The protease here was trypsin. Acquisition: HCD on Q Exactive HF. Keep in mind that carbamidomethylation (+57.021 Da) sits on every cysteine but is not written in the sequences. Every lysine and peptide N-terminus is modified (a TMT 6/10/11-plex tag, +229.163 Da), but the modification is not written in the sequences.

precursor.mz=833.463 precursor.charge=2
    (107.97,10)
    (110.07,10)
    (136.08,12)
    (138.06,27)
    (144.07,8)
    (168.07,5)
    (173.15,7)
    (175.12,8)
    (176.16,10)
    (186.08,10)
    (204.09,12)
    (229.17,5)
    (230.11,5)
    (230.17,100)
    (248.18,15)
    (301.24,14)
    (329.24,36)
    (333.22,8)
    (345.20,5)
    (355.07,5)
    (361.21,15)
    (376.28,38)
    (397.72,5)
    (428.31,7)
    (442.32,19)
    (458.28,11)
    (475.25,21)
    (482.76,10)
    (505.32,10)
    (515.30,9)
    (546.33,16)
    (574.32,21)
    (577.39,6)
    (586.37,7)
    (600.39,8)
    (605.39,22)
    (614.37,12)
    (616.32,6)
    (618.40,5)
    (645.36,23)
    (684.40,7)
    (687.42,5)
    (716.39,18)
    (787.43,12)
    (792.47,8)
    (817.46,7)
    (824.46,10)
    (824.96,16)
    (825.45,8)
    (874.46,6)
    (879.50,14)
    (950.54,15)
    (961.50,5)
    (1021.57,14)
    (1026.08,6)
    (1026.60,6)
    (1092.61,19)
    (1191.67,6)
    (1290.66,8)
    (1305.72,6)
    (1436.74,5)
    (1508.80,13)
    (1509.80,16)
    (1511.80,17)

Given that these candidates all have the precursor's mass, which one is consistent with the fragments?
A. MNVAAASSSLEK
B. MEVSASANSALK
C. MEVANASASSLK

A = MNVAAASSSLEK.

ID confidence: 0.99
Fragment ions: 230.17: intact tag, 376.28: y1, 645.36: b4, 574.32: b3, 475.25: b2, 1092.61: y9, 716.39: b5, 546.33: a3, 824.96: precursor-NH3++, 950.54: y7, 361.21: b1, 879.50: y6, 1021.57: y8, 787.43: b6, 505.32: y2, 824.46: precursor-H2O++, 333.22: a1, 1290.66: b11, 600.39: y3-H2O, 792.47: y5, 1305.72: y11, 874.46: b7, 1191.67: y10, 618.40: y3, 687.42: y4-H2O, 961.50: b8, 230.11: internal AAS